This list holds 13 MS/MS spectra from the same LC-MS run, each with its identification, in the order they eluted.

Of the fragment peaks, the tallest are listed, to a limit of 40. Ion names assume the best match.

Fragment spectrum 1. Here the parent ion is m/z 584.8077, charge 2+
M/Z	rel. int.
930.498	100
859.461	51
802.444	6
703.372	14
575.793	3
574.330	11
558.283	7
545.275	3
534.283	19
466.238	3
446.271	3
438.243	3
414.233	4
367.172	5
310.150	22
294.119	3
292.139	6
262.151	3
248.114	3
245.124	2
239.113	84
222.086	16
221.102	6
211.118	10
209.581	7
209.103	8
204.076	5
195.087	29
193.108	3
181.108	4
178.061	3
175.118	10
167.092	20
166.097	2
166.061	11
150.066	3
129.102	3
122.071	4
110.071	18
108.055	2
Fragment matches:
y1 +R	175.118
y2 +S	262.151
y4 +AI	446.271
y5 +Q	574.330
y6 +E	703.372
y7 +V	802.444
y8 +G	859.461
y9 +A	930.498
y10++ +H	534.283
b2 +TH	239.113
b3 +A	310.150
b4 +G	367.172
b5 +V	466.238
y2-NH3	245.124
b2-H2O	221.102
b3-H2O	292.139
a2	211.118
a5	438.243
int(HA-CO)	181.108
int(HA)	209.103
imm H	110.071
Top hit: THAGVEQAISR [99%]
Elemental formula: C48H81N17O17
Error: +1.0 ppm
Backbone bonds with an ion: 9 of 10
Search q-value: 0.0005

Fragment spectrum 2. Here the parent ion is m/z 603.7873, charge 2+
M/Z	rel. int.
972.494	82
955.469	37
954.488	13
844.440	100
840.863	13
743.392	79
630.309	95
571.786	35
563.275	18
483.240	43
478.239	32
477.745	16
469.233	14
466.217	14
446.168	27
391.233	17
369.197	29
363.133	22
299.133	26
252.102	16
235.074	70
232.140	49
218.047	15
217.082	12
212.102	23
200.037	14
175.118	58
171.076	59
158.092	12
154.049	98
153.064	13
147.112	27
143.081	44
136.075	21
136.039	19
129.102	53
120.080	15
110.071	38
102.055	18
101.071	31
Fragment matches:
y1 +R	175.118
y2 +G	232.140
y3 +H	369.197
y4 +N	483.240
y5 +F	630.309
y6 +L	743.392
y7 +T	844.440
y8 +Q	972.494
b2 +SM[Oxidation]	235.074
b3 +Q	363.133
y1-NH3	158.092
y4-NH3	466.217
y8-H2O	954.488
y8-NH3	955.469
y8-H2O++	477.745
y8-NH3++	478.239
b2-CH4SO	171.076
b3-CH4SO	299.133
b4-H2O	446.168
precursor-CH4SO++	571.786
imm Q	101.071
imm H	110.071
imm F	120.080
Top hit: SM[Oxidation]QTLFNHGR [99%]
Elemental formula: C50H79N17O16S
Error: -0.9 ppm
Backbone bonds with an ion: 8 of 9
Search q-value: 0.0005

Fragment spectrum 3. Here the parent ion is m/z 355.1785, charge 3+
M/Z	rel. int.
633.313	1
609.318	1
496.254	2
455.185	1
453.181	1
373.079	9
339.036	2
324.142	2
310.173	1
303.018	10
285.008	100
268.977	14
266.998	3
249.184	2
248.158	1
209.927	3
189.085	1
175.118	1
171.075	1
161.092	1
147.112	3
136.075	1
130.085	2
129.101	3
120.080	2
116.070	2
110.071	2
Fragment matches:
y1 +K	147.112
y2 +Y	310.173
y3 +W	496.254
y4 +H	633.313
y1-H2O	129.101
y1-NH3	130.085
imm H	110.071
imm Y	136.075
Top hit: LSTEHWYK [90%]
Elemental formula: C50H70N12O14
Error: +0.2 ppm
Backbone bonds with an ion: 4 of 7
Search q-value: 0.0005

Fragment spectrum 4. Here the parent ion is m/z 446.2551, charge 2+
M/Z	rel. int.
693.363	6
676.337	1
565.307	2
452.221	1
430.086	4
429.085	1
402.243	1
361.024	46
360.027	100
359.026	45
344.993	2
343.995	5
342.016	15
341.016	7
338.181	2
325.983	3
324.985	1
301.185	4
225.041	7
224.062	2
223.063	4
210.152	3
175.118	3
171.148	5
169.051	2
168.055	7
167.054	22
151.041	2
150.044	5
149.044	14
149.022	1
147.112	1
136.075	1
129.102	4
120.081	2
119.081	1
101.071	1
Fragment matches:
y1 +R	175.118
y2 +Y	338.181
y3 +N	452.221
y4 +L	565.307
y5 +Q	693.363
y5-NH3	676.337
a2	171.148
imm Q	101.071
imm Y	136.075
Top hit: VVQLNYR [90%]
Elemental formula: C40H66N12O11
Error: -2.0 ppm
Backbone bonds with an ion: 5 of 6
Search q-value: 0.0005

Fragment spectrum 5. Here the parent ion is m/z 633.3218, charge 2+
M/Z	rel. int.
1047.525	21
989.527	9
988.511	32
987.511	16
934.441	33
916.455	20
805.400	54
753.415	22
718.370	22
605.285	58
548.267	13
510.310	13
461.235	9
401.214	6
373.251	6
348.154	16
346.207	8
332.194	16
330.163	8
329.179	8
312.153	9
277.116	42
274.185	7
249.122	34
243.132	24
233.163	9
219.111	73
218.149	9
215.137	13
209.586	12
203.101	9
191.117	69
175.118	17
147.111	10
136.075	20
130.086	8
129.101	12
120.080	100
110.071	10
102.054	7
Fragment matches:
y1 +K	147.111
y2 +A	218.149
y3 +Q	346.207
y6 +GSD	605.285
y9 +ESI	934.441
y10 +L	1047.525
b2 +AF	219.111
b3 +L	332.194
b4 +E	461.235
b5 +S	548.267
b7 +IG	718.370
b8 +S	805.400
y1-H2O	129.101
y1-NH3	130.086
y3-NH3	329.179
a2	191.117
int(LE-CO)	215.137
int(LE)	243.132
int(LES-H2O)	312.153
int(LES)	330.163
imm E	102.054
imm F	120.080
Top hit: AFLESIGSDQAK [99%]
Elemental formula: C55H88N14O20
Error: -0.7 ppm
Backbone bonds with an ion: 10 of 11
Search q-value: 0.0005
Probably mixed in: FEAYGWHVVR, 2+, precursor 632.32. Ions: y1 175.118, y2 274.185, b2 277.116, b3 348.154, y3 373.251, y4 510.310, y6 753.415, y8 987.511

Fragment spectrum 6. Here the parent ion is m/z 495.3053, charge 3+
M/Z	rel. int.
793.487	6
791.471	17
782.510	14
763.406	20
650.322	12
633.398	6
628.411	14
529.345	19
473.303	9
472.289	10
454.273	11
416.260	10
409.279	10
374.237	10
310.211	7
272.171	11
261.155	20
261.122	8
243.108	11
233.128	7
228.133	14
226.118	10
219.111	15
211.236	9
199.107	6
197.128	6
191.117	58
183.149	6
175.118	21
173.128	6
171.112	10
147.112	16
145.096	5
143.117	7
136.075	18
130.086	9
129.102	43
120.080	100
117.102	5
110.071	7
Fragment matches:
y1 +K	147.112
y2 +N	261.155
y3 +I	374.237
y4 +V	473.303
y7 +PIV	782.510
y12++	633.398
b2 +AF	219.111
y1-H2O	129.102
y1-NH3	130.086
a2	191.117
int(GL-CO)	143.117
int(GL)	171.112
int(IN)	228.133
int(ANG)	243.108
int(PIV)	310.211
int(PIVV)	409.279
imm F	120.080
Top hit: AFANGLKPIVVINK [90%]
Elemental formula: C70H118N18O17
Error: +1.2 ppm
Backbone bonds with an ion: 6 of 13
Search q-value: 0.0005

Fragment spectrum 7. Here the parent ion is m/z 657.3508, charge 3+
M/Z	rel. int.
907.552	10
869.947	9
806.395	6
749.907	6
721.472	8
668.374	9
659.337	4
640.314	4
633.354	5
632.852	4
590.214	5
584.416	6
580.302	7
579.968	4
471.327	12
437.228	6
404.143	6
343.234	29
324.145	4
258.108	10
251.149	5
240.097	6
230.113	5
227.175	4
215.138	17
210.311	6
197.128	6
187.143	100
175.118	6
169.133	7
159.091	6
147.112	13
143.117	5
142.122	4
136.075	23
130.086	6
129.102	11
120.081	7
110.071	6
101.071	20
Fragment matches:
y1 +K	147.112
y3 +PV	343.234
y4 +K	471.327
y5 +I	584.416
y6 +H	721.472
y7 +W	907.552
y10++ +DEI	632.852
y11++ +A	668.374
y12++ +Y	749.907
b2 +TI	215.138
y1-H2O	129.102
y1-NH3	130.086
y14-NH3++	869.947
b2-H2O	197.128
a2	187.143
int(QE-CO)	230.113
int(QE-H2O)	240.097
int(HI)	251.149
int(QE)	258.108
int(WH)	324.145
int(IWH)	437.228
imm Q	101.071
imm H	110.071
imm Y	136.075
imm W	159.091
y10++ iso1	633.354
Top hit: TIQEYADEIWHIKPVK [99%]
Elemental formula: C92H140N22O26
Error: -0.2 ppm
Backbone bonds with an ion: 10 of 15
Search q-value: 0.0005

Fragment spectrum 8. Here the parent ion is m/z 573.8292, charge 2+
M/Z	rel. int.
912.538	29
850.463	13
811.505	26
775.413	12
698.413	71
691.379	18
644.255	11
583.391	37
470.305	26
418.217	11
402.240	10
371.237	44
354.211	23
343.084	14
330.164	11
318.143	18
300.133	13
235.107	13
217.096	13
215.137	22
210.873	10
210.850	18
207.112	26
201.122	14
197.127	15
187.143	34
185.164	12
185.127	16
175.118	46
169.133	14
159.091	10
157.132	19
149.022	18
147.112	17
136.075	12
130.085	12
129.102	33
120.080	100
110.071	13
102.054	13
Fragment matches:
y1 +R	175.118
y3 +PV	371.237
y4 +V	470.305
y5 +L	583.391
y6 +D	698.413
y7 +L	811.505
y8 +T	912.538
b2 +FS	235.107
y3-NH3	354.211
b2-H2O	217.096
b3-H2O	318.143
a2	207.112
int(VP-CO)	169.133
int(TL-CO)	187.143
int(VP)	197.127
int(TL)	215.137
int(TLD)	330.164
imm F	120.080
Top hit: FSTLDLVPVR [99%]
Elemental formula: C53H87N13O15
Error: -0.5 ppm
Backbone bonds with an ion: 7 of 9
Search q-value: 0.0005

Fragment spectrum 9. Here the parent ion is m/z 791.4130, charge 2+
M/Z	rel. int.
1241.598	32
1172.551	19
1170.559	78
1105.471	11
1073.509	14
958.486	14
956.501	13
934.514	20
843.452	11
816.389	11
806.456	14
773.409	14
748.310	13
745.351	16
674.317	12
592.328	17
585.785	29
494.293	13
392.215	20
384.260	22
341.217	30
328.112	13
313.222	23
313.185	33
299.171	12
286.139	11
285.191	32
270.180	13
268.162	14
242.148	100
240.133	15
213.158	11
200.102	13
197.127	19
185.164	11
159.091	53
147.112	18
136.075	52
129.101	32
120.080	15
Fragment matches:
y1 +K	147.112
y4 +AYL	494.293
y7 +TTF	843.452
y8 +D	958.486
y9 +D	1073.509
y10 +P	1170.559
y10++	585.785
y11 +A	1241.598
b3 +AGL	242.148
b4 +V	341.217
y1-H2O	129.101
a4	313.222
int(LV-CO)	185.164
int(LV)	213.158
int(VAP)	268.162
int(GLV)	270.180
int(PDD)	328.112
imm F	120.080
imm Y	136.075
Top hit: AGLVAPDDTTFAYLK [99%]
Elemental formula: C73H112N16O23
Error: +1.8 ppm
Backbone bonds with an ion: 8 of 14
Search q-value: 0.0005

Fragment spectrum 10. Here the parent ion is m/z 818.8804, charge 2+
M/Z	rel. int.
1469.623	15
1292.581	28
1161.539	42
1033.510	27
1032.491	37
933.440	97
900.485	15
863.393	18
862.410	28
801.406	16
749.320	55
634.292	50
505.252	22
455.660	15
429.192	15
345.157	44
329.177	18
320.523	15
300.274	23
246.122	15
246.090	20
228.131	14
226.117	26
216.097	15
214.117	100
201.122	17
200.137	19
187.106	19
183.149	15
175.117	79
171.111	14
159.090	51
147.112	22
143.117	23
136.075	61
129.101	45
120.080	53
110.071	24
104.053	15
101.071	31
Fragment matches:
y1 +R	175.117
y4 +AC[Carbamidomethyl]V	505.252
y5 +E	634.292
y6 +D	749.320
y7 +I	862.410
y8 +A	933.440
y10 +EV	1161.539
y11 +M	1292.581
b2 +VN	214.117
b3 +M	345.157
int(VA-CO)	143.117
int(VA)	171.111
int(NM)	246.090
int(AIDE)	429.192
imm M	104.053
Top hit: VNMMEVAIDEAC[Carbamidomethyl]VR [99%]
Elemental formula: C66H113N19O23S3
Error: +2.7 ppm
Backbone bonds with an ion: 9 of 13
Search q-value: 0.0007

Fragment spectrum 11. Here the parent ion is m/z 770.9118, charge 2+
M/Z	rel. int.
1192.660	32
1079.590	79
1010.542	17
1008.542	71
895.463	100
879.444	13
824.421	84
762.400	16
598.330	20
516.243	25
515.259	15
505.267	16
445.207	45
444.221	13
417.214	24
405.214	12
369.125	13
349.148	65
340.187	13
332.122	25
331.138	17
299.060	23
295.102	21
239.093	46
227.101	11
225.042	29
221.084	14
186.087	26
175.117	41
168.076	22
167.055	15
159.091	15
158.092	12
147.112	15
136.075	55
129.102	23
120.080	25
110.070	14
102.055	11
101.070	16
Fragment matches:
y1 +R	175.117
y4 +LYF	598.330
y6 +PE	824.421
y7 +A	895.463
y8 +I	1008.542
y9 +A	1079.590
y10 +L	1192.660
b2 +QG	186.087
b3 +Y	349.148
b2-H2O	168.076
b3-H2O	331.138
b3-NH3	332.122
b4-H2O	444.221
b4-NH3	445.207
b5-H2O	515.259
b5-NH3	516.243
a1	101.070
a2	158.092
precursor-NH3++	762.400
int(PE)	227.101
imm E	102.055
imm F	120.080
imm Y	136.075
Top hit: QGYLAIAPELYFR [99%]
Elemental formula: C74H109N17O19
Error: +0.3 ppm
Backbone bonds with an ion: 8 of 12
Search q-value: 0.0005

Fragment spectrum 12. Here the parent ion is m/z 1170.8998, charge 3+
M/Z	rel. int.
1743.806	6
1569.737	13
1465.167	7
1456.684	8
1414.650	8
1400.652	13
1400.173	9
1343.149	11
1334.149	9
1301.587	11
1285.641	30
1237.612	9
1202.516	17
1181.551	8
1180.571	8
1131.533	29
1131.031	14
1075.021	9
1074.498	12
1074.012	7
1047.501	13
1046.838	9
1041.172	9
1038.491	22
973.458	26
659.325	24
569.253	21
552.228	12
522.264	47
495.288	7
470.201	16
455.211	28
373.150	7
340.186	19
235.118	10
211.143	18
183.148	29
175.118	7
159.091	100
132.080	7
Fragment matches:
y1 +R	175.118
y4 +PYS	522.264
y5 +H	659.325
y7 +WQ	973.458
y9 +ND	1202.516
y10 +V	1301.587
y17++	1038.491
y18++ +A	1074.012
y19++ +N	1131.031
y20++ +V	1180.571
y22++ +PL	1285.641
y24++ +DN	1400.173
y27++ +PLE	1569.737
y27+++	1046.838
b3 +GEW	373.150
b4 +P	470.201
y23-NH3++	1334.149
int(PL-CO)	183.148
int(PL)	211.143
int(PH)	235.118
int(PLE)	340.186
int(PLED)	455.211
int(PLVNA)	495.288
int(PLEDN)	569.253
imm W	159.091
y19++ iso1	1131.533
Top hit: GEWPLEDNPLVNAPHVQAELVNDWQHPYSR [90%]
Elemental formula: C158H228N44O48
Error: +0.7 ppm
Backbone bonds with an ion: 14 of 29
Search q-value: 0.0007

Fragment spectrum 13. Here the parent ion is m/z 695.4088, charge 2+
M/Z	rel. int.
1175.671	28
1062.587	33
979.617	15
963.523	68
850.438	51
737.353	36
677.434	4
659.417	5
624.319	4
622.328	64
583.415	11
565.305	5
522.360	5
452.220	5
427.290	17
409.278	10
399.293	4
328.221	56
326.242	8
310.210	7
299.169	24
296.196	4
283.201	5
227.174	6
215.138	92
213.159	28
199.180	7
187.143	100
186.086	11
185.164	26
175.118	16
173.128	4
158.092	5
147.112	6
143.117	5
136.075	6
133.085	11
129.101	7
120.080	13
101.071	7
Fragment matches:
y1 +R	175.118
y3 +NY	452.220
y4 +L	565.305
y5 +G	622.328
y6 +D	737.353
y7 +L	850.438
y8 +L	963.523
y9 +V	1062.587
y10 +L	1175.671
b2 +TI	215.138
b3 +L	328.221
b4 +V	427.290
y1-NH3	158.092
b3-H2O	310.210
b4-H2O	409.278
b5-H2O	522.360
a2	187.143
a4	399.293
int(LV-CO)	185.164
int(IL-CO)	199.180
int(LV)	213.159
int(IL)	227.174
int(ILV)	326.242
imm Y	136.075
Top hit: TILVLLDGLNYR [99%]
Elemental formula: C64H108N16O18
Error: +0.2 ppm
Backbone bonds with an ion: 9 of 11
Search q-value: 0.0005

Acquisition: Enzyme used for proteolysis: trypsin. Acquisition was done on Q Exactive HF-X.